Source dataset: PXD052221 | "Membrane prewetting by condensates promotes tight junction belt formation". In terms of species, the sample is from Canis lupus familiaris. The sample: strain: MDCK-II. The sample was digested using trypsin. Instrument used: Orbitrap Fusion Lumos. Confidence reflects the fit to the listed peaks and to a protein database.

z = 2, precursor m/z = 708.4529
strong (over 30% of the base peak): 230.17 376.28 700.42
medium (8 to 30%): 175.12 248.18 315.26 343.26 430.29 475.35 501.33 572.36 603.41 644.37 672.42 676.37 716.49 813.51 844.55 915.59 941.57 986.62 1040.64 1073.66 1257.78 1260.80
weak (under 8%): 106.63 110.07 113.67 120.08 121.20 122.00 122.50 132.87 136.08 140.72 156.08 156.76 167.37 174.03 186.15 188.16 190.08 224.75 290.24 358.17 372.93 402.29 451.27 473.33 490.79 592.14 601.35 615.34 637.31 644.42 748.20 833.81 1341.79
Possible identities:
#1 (+229.16)-LSAAQIQVK(+229.16)	0.99
Modifications: a TMT 6/10/11-plex tag on the N-terminus and a TMT 6/10/11-plex tag on K9; Calculated monoisotopic mass: 1414.8913 Da; Mass error: -0.1 ppm; Intensity explained: 68%; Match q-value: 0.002; Observed mass: 1414.891 Da; Cleavage: one end was not made by the enzyme; Order taken from the database: none
Annotated peaks:
ion	m/z
y1 +K(+229.16)	376.28
y2 +V	475.35
y3 +Q	603.41
y4 +I	716.49
y5 +Q	844.55
y6 +A	915.59
y7 +A	986.62
y8 +S	1073.66
b1 +(+229.16)-L	343.26
b2 +S	430.29
b3 +A	501.33
b4 +A	572.36
b5 +Q	700.42
b6 +I	813.51
b7 +Q	941.57
b8 +V	1040.64
a1	315.26
a2	402.29
a3	473.33
a5	672.42
int SAAQ	358.17
cleaved tag	230.17